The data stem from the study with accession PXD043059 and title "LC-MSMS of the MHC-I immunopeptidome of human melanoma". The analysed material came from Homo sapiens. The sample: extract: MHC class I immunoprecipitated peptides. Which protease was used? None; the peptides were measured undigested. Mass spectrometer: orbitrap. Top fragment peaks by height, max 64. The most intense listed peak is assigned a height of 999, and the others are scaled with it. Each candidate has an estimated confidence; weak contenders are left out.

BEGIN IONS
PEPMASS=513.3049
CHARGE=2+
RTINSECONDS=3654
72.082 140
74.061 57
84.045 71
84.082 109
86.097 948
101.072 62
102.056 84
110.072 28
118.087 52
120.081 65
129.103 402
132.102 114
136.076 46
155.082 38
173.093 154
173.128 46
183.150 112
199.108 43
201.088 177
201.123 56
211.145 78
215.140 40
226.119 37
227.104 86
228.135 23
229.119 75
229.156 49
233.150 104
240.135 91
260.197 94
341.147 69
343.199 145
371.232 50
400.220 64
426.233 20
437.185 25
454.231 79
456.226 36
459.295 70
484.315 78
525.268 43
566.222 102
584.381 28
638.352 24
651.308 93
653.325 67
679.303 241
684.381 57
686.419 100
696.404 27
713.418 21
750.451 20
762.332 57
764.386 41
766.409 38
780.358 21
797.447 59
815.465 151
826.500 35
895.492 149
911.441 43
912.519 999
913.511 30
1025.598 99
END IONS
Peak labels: 132.102: y1 +L | 260.197: y2 +K | 459.295: y4 +AQ | 686.419: y6 +NL | 815.465: y7 +E | 912.519: y8 +P | 211.145: b2 +LP | 454.231: b4 +EN | 638.352: b6 +LA | 766.409: b7 +Q | 371.232: y3-NH3 | 797.447: y7-H2O | 895.492: y8-NH3 | 183.150: a2 | 426.233: a4 | 1025.598: p | 199.108: internal-PE-CO | 227.104: internal-PE | 228.135: internal-NL | 341.147: internal-PEN | 525.268: internal-PENLA | 653.325: internal-PENLAQ | 84.045: imm E-H2O | 84.082: imm K-NH3 | 86.097: imm L/I | 101.072: imm Q | 102.056: imm E
Possible peptides: {"LPENLAQKL": "almost certain"}
Chemical formula: C46H80N12O14
Precursor error: +3.5 ppm
Bonds covered: 8 of 8
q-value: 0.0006
From protein: Leucine-rich repeat-containing protein 28 (LRRC28, Q86X40)
Species: Homo sapiens
Residues the ladder does not order: none